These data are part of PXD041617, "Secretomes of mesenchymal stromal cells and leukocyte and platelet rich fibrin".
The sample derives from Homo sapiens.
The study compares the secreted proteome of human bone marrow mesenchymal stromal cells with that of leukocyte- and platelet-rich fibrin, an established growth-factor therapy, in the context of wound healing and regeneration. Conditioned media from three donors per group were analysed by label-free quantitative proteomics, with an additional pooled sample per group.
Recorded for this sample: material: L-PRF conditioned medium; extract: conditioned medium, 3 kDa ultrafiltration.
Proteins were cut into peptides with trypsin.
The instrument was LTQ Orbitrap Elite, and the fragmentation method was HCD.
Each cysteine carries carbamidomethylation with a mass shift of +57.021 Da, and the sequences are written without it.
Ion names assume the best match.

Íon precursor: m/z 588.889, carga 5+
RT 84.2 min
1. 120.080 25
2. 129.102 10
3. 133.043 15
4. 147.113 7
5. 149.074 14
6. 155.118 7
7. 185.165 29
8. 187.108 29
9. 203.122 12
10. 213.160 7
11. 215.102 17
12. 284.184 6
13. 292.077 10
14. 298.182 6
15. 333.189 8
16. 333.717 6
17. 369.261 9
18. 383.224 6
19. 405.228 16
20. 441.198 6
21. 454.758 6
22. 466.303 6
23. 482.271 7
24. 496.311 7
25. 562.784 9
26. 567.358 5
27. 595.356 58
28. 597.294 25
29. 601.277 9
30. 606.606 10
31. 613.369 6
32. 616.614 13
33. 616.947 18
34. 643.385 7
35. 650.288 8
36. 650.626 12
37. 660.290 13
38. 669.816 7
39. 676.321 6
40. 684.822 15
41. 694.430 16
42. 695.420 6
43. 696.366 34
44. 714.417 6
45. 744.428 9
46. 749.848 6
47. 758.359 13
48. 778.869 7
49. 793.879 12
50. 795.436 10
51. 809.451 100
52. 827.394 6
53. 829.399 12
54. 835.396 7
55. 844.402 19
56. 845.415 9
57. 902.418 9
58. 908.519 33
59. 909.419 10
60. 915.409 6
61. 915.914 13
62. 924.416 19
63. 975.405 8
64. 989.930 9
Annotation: 120.08 = immonium F, 129.10 = y1-H2O, 133.04 = immonium C(cam), 147.11 = y1, 185.17 = a2, 213.16 = b2, 298.18 = b5^2, 369.26 = b3, 405.23 = b7^2, 441.20 = int. PEVD, 482.27 = int. VRPE, 567.36 = a5, 595.36 = b5, 694.43 = b6, 809.45 = b7, 835.40 = b21^3, 908.52 = b8
Peptide: LVRPEVDVMCTAFHDNEETFLK(+162.05)K, probability 30% / something unlisted, probability 70%
Measured neutral mass: 2939.409 Da